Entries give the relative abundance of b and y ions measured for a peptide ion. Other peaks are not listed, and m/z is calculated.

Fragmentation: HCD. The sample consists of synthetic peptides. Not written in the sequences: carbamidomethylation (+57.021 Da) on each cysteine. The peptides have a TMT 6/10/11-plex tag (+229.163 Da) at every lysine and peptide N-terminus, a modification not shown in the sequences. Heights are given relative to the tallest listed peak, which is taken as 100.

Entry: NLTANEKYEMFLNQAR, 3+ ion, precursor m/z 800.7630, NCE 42
175.119; 62 = y1
246.156; 12 = y2
344.213; 100 = b1
374.215; 10 = y3
457.297; 39 = b2
488.258; 14 = y4
558.345; 33 = b3
615.366; 31 = b7²⁺
629.382; 19 = b4
696.898; 11 = b8²⁺
743.425; 15 = b5
748.410; 12 = y6
761.419; 47 = b9²⁺
764.911; 7 = y10²⁺
826.940; 21 = b10²⁺
872.468; 14 = b6
879.451; 23 = y7
900.474; 9 = b11²⁺
1008.493; 9 = y8
1171.556; 17 = y9

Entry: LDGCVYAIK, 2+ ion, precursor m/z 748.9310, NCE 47
343.254; 54 = b1
376.276; 85 = y1
458.281; 100 = b2
489.360; 29 = y2
515.303; 30 = b3
560.397; 23 = y3
675.333; 89 = b4
723.460; 12 = y4
774.402; 37 = b5
822.529; 1 = y5
937.465; 24 = b6
1008.502; 9 = b7
1039.581; 2 = y7

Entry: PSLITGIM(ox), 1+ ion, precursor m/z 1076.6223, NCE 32
166.053; 3 = y1
414.255; 7 = b2
437.206; 3 = y4
527.339; 74 = b3
550.291; 3 = y5
640.423; 100 = b4
741.471; 12 = b5
798.492; 16 = b6
911.576; 50 = b7

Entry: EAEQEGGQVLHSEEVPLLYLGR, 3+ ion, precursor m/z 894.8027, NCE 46
175.119; 34 = y1
232.140; 11 = y2
345.224; 11 = y3
359.213; 57 = b1
430.250; 54 = b2
508.288; 16 = y4
559.292; 100 = b3
621.372; 10 = y5
687.351; 80 = b4
704.357; 3 = b11²⁺
734.456; 3 = y6
747.873; 1 = b12²⁺
812.394; 1 = b13²⁺
816.394; 53 = b5
831.509; 34 = y7
873.415; 30 = b6
876.916; 3 = b14²⁺
1058.495; 54 = b8
1157.564; 13 = b9
1188.662; 7 = y10
1270.648; 6 = b10
1275.694; 16 = y11
1412.753; 6 = y12
1525.837; 1 = y13

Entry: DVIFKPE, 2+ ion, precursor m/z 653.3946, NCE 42
245.113; 19 = y2
345.197; 100 = b1
444.266; 92 = b2
531.342; 26 = b5²⁺
557.350; 88 = b3
602.371; 17 = y3
704.418; 44 = b4
749.440; 22 = y4
862.524; 12 = y5
961.592; 8 = y6

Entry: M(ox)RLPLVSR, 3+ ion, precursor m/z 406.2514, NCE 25
175.119; 30 = y1
262.151; 12 = y2
267.157; 42 = b2²⁺
286.182; 38 = y5²⁺
323.699; 13 = b3²⁺
342.724; 5 = y6²⁺
361.219; 46 = y3
372.225; 2 = b4²⁺
377.206; 2 = b1
420.774; 20 = y7²⁺
428.767; 9 = b5²⁺
474.303; 25 = y4
478.302; 16 = b6²⁺
521.818; 15 = b7²⁺
533.307; 2 = b2
571.356; 100 = y5
684.440; 28 = y6

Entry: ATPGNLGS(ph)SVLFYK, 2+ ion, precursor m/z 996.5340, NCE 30
301.207; 30 = b1
376.276; 49 = y1
402.255; 100 = b2
539.339; 31 = y2
556.329; 7 = b4
670.372; 11 = b5
686.407; 32 = y3
783.456; 14 = b6
795.910; 7 = y12²⁺
799.492; 26 = y4
840.478; 8 = b7
846.434; 6 = y13²⁺
898.560; 15 = y5
985.592; 32 = y6
1453.729; 6 = b12
1590.813; 14 = y12

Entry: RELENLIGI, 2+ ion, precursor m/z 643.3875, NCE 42
132.102; 6 = y1
189.123; 10 = y2
302.207; 1 = y3
379.224; 23 = b4²⁺
386.271; 4 = b1
436.245; 100 = b5²⁺
492.787; 24 = b6²⁺
515.314; 2 = b2
549.329; 4 = b7²⁺
577.840; 3 = b8²⁺
628.398; 1 = b3
757.441; 7 = b4
871.484; 29 = b5
984.568; 8 = b6

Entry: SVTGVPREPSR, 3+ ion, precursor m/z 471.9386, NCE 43
175.119; 52 = y1
262.151; 3 = y2
317.202; 25 = b1
359.204; 60 = y3
371.204; 16 = y6²⁺
416.271; 25 = b2
420.738; 2 = y7²⁺
449.249; 5 = y8²⁺
463.785; 11 = b7²⁺
488.246; 16 = y4
499.773; 7 = y9²⁺
517.318; 25 = b3
528.306; 7 = b8²⁺
549.307; 7 = y10²⁺
574.340; 100 = b4
576.832; 2 = b9²⁺
620.348; 8 = b10²⁺
673.408; 16 = b5
741.400; 5 = y6
897.490; 2 = y8

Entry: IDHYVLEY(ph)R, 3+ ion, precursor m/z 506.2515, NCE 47
175.119; 16 = y1
298.174; 9 = b3²⁺
343.254; 17 = b1
418.149; 22 = y2
458.281; 100 = b2
547.191; 6 = y3
595.340; 21 = b3
660.275; 16 = y4
759.344; 7 = y5
922.407; 2 = y6

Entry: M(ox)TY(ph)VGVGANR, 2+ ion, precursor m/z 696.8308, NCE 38
175.119; 100 = y1
289.162; 29 = y2
360.199; 23 = y3
377.206; 23 = b1
417.220; 77 = y4
478.253; 7 = b2
516.289; 20 = y5
573.310; 39 = y6
672.379; 20 = y7
721.283; 6 = b3
820.351; 7 = b4
877.373; 17 = b5
915.408; 78 = y8
976.441; 8 = b6
1016.456; 40 = y9
1033.463; 5 = b7
1218.543; 4 = b9